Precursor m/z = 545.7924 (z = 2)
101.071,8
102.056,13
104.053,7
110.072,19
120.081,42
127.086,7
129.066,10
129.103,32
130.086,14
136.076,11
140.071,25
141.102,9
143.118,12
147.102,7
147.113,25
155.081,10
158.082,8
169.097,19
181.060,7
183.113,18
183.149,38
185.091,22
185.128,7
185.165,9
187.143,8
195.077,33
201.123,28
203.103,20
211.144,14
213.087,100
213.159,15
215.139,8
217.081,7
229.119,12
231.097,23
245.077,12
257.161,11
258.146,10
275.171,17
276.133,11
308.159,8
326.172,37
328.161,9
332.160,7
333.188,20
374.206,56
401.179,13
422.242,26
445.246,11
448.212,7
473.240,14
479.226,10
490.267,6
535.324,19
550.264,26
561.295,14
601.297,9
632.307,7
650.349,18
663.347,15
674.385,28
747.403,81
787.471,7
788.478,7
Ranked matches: {"ETLPDIFQK": 0.99}
Mods: none
Chemical formula: C50H79N11O16
Calculated mass: 1089.5706 Da
Precursor error: -0.3 ppm
Matched intensity: 60%
Order taken from the database: E1-T2
Peak identities:
101.071,8 <immonium Q>
102.056,13 <a1>
104.053,7 <?>
110.072,19 <?>
120.081,42 <immonium F>
127.086,7 <?>
129.066,10 <?>
129.103,32 <y1-H2O>
130.086,14 <y1-NH3>
136.076,11 <?>
140.071,25 <?>
141.102,9 <?>
143.118,12 <?>
147.102,7 <?>
147.113,25 <y1>
155.081,10 <?>
158.082,8 <?>
169.097,19 <?>
181.060,7 <?>
183.113,18 <?>
183.149,38 <internal LP-CO>
185.091,22 <?>
185.128,7 <?>
185.165,9 <?>
187.143,8 <internal TL-CO>
195.077,33 <?>
201.123,28 <internal DI-CO>
203.103,20 <a2>
211.144,14 <internal LP>
213.087,100 <b2-H2O>
213.159,15 <?>
215.139,8 <internal TL>
217.081,7 <?>
229.119,12 <internal DI>
231.097,23 <b2>
245.077,12 <?>
257.161,11 <y2-H2O>
258.146,10 <y2-NH3>
275.171,17 <y2>
276.133,11 <internal FQ>
308.159,8 <?>
326.172,37 <b3-H2O>
328.161,9 <?>
332.160,7 <?>
333.188,20 <?>
374.206,56 <y6++>
401.179,13 <?>
422.242,26 <y3>
445.246,11 <?>
448.212,7 <?>
473.240,14 <internal PDIF>
479.226,10 <?>
490.267,6 <?>
535.324,19 <y4>
550.264,26 <?>
561.295,14 <?>
601.297,9 <internal PDIFQ>
632.307,7 <?>
650.349,18 <y5>
663.347,15 <?>
674.385,28 <?>
747.403,81 <y6>
787.471,7 <?>
788.478,7 <?>

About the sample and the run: Protease for the digest: trypsin. Spectra were recorded on Q Exactive HF using HCD fragmentation.